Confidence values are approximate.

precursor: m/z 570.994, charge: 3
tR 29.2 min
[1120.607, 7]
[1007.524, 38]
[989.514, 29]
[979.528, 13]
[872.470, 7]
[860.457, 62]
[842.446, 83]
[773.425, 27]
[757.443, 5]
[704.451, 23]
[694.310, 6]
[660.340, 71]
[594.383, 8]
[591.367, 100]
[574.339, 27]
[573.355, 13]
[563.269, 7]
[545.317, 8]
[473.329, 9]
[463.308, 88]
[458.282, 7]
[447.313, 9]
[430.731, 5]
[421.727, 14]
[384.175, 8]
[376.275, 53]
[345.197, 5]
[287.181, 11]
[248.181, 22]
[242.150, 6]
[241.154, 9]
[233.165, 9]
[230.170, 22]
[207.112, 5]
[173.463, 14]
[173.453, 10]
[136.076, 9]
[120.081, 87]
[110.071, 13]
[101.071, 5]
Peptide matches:
1. [+229.1629]-DISDISFIQSK[+229.1629] (99%)
Modified residues: a TMT 6/10/11-plex tag on the N-terminus and a TMT 6/10/11-plex tag on K11 | Formula: C71[13C]8H129N15[15N]2O24 | Calculated mass: 1709.9605 Da | Intensity explained: 82% | Observed mass: 1709.960 Da
Annotated peaks:
591.367,y3
463.308,y2
120.081,Imm-F
842.446,b6-H2O
660.340,b4
860.457,b6
376.275,y1
1007.524,b7
989.514,b7-H2O
574.339,y3-NH3
773.425,b5
704.451,y4
230.170,cleaved tag
979.528,a7
573.355,y3-H2O
287.181,y3-H2O++
545.317,b3
458.282,b2
1120.607,b8
242.150,IQ internal
101.071,Imm-Q
345.197,b1

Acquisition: Taxon: Homo sapiens. Conditions of this sample: material: sperm from semen; clinical group: normal. Protein cleavage by trypsin. Spectra from Orbitrap Fusion, fragmentation method HCD.